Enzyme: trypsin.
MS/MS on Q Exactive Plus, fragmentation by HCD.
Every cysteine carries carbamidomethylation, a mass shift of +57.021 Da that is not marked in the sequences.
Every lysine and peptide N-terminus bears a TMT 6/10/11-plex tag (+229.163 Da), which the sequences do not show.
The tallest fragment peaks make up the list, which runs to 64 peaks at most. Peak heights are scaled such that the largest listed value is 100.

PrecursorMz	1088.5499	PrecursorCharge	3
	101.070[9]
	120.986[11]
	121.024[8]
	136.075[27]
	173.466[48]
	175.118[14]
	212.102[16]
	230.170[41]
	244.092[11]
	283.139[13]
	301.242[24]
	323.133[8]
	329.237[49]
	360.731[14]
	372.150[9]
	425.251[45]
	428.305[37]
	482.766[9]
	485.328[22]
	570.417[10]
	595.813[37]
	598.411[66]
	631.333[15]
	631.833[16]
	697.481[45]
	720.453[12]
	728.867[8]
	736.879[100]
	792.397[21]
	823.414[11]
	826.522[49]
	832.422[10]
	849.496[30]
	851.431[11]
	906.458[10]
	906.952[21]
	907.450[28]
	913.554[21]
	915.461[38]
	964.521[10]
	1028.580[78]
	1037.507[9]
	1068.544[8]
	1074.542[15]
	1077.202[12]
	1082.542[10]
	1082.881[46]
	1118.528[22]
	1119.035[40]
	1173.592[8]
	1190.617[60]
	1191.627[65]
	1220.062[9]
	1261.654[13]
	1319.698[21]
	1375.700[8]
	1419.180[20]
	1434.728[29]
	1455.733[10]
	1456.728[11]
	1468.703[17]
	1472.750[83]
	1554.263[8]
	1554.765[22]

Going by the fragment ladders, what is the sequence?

The precursor's neutral mass is 3262.628 Da, given m/z 1088.5499 and charge 3+.

The y-ion series, read from the C-terminus, with a start of 19.018 (water plus a proton):
y1 175.118: +156.100 = R
y? 720.453: +545.335 = a gap, left open
y? 849.496: +129.043 = E
y? 964.521: +115.025 = D
y? 1190.617: +226.096 = maybe E + P; order not shown
y? 1261.654: +71.037 = A
y? 1375.700: +114.046 = N
y? 1472.750: +97.050 = P
Last y ion to whole peptide (MH+): 1790.89 = a gap, left open

The b ions, taken from the N-terminus, build up from a proton (1.007):
b1 329.237: +328.230 = V with the terminal +229.16
b2 428.305: +99.068 = V
b3 485.328: +57.023 = G
b4 598.411: +113.083 = L/I
b5 697.481: +99.070 = V
b6 826.522: +129.041 = E
b7 913.554: +87.032 = S
b8 1028.580: +115.026 = D
b10 1319.698: +291.118 = maybe Q + Y; order not shown
b11 1434.728: +115.030 = D

Joining the ladders at b 1434.728 and y 1472.750: 357.16 = a gap, left open

These steps get as far as VVGLVESD[gap 291.118]D[gap 357.16]PNA[gap 226.096]DE[gap 545.335]R, leaving the gaps open. Each L may be isoleucine.

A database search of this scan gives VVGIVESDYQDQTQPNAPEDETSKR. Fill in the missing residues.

- YQ: calculated 291.122, observed 291.118
- QTQ: calculated 357.165, observed 357.16
- PE: calculated 226.095, observed 226.096
- TSK[TMT6plex]: calculated 545.338, observed 545.335
Calculated mass 3262.636 Da; observed 3262.628 Da.

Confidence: 99%
Fragment ions: 101.07 Imm-Q, 136.08 Imm-Y, 175.12 y1, 212.10 int. PN, 230.17 tag ion, 244.09 int. QD, 283.14 int. PNA, 301.24 a1, 329.24 b1, 360.73 y4^2, 372.15 int. QDQ, 425.25 y5^2, 428.31 b2, 482.77 y6^2, 485.33 b3, 570.42 a4, 595.81 y8^2, 598.41 b4, 631.33 y9^2, 631.83 y9^2 iso1, 697.48 b5, 720.45 y4, 736.88 y11^2, 792.40 y12-NH3^2, 826.52 b6, 849.50 y5, 851.43 y13^2, 906.46 y14-H2O^2, 906.95 y14-NH3^2, 907.45 y14-NH3^2 iso1, 913.55 b7, 915.46 y14^2, 964.52 y6, 1028.58 b8, 1082.54 prec-H2O^3, 1082.88 prec-NH3^3, 1118.53 y17^2, 1119.04 y17^2 iso1, 1173.59 y8-NH3, 1190.62 y8, 1191.63 y8 iso1, 1261.65 y9, 1319.70 b10, 1375.70 y10, 1434.73 b11, 1455.73 y11-NH3, 1456.73 y11-NH3 iso1, 1472.75 y11